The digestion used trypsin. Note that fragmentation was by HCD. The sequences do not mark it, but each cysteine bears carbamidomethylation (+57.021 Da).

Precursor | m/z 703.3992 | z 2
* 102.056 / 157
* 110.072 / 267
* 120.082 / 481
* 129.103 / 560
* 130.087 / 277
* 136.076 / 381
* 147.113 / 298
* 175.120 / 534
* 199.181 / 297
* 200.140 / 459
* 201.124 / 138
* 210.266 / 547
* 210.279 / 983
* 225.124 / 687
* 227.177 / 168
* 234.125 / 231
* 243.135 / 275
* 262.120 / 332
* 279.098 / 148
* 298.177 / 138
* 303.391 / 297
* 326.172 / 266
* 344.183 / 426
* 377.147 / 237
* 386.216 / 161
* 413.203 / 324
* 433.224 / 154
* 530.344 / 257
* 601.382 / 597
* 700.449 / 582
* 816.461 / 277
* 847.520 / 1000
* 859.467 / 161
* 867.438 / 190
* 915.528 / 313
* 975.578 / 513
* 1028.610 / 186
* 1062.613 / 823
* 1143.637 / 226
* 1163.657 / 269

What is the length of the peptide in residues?
The peptide has 12 residues.

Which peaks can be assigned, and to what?
- 175.120: y1
- 530.344: y4
- 601.382: y5
- 700.449: y6
- 847.520: y7
- 975.578: y8
- 1062.613: y9
- 1163.657: y10
- 243.135: b2
- 344.183: b3
- 225.124: b2-H2O
- 326.172: b3-H2O
- 413.203: b4-H2O
- 102.056: a1
- 120.082: immonium F

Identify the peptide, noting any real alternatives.
(ac)-SLTSQFVANLKR
Chance of being right: 99%
Apparently also in the isolation window: NFDIVLSAQEIR (2+), giving b2 262.120, b3 377.147, y7 816.461, y8 915.528, y9 1028.610, y10 1143.637